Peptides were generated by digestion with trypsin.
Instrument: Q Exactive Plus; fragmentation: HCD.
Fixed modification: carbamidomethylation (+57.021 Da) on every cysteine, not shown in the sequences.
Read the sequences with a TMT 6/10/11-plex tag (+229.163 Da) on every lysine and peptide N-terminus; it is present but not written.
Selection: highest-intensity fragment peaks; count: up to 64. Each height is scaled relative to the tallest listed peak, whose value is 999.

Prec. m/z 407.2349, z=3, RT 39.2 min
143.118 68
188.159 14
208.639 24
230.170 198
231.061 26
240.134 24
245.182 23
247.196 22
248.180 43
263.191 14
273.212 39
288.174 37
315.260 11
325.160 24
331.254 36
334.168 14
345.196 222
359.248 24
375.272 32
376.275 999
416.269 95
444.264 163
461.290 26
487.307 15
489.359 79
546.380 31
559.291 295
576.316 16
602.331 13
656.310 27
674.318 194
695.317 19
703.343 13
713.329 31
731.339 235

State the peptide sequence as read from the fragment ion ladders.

From precursor m/z 407.2349 and charge 3+, the neutral mass comes to 1218.683 Da.

The y-ion series, read from the C-terminus, with a start of 19.018 (water plus a proton):
y1 376.275: +357.257 = K(+229.16)
y2 489.359: +113.084 = L/I
y3 546.380: +57.021 = G
MH+ exceeds the last y ion by 673.31, corresponding to a stretch of undetermined residues

b ions read from the N-terminal end; the starting point is a proton (1.007):
b1 345.196: +344.189 = D with the terminal +229.16
b2 444.264: +99.068 = V
b3 559.291: +115.027 = D
b4 674.318: +115.027 = D
b5 731.339: +57.021 = G
From the final b ion to the whole peptide (MH+ minus water): 470.34 = possibly K(+229.16) + L/I (order not shown)

Peptide match DVDDGLK; calc. mass 1218.686 Da. The ladders do not distinguish L from I.

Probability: 99%
Ions assigned:
376.275  y1
489.359  y2
245.182  y2 2+
546.380  y3
345.196  b1
444.264  b2
559.291  b3
674.318  b4
731.339  b5
359.248  y1-NH3
656.310  b4-H2O
713.329  b5-H2O
416.269  a2
703.343  a5
231.061  internal DD
230.170  tag ion